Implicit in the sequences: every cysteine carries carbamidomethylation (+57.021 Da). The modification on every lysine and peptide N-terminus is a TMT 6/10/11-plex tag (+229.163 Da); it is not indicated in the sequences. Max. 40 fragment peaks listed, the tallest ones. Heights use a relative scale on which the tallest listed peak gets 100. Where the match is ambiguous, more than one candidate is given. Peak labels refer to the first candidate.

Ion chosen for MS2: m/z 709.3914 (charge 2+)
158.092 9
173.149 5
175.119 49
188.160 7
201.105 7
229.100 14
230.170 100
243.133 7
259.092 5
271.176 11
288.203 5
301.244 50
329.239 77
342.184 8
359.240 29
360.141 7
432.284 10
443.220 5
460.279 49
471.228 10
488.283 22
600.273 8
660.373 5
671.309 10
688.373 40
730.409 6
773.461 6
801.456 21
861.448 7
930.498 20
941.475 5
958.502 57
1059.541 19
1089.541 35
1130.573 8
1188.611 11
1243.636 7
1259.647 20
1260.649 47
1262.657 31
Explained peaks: 175.119: y1 +R, 288.203: y2 +L, 359.240: y3 +A, 488.283: y4 +E, 730.409: y6 +LE, 861.448: y7 +M, 958.502: y8 +P, 1089.541: y9 +M, 329.239: b1 +V, 460.279: b2 +M, 688.373: b4 +PM, 801.456: b5 +L, 930.498: b6 +E, 1059.541: b7 +E, 1130.573: b8 +A, 158.092: y1-NH3, 271.176: y2-NH3, 941.475: y8-NH3, 301.244: a1, 432.284: a2, 660.373: a4, 773.461: a5, 201.105: int. MP-CO, 229.100: int. MP, 243.133: int. LE, 259.092: int. EE, 342.184: int. PML, 360.141: int. MPM, 471.228: int. PMLE, 600.273: int. PMLEE, 671.309: int. PMLEEA, 230.170: cleaved tag
Suggested sequence: VMPMLEEALR 0.99
PTMs: only the fixed ones; Bond coverage: 9 of 9; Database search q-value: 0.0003

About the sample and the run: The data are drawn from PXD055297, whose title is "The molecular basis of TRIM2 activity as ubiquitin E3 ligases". The study covers Homo sapiens and Mus musculus. Conditions of this sample: method: TMT isobaric labelling, high pH reversed-phase fractionation, nanoLC-MS/MS DDA; fraction: fraction 3. Proteolysis: trypsin. Acquired with HCD fragmentation.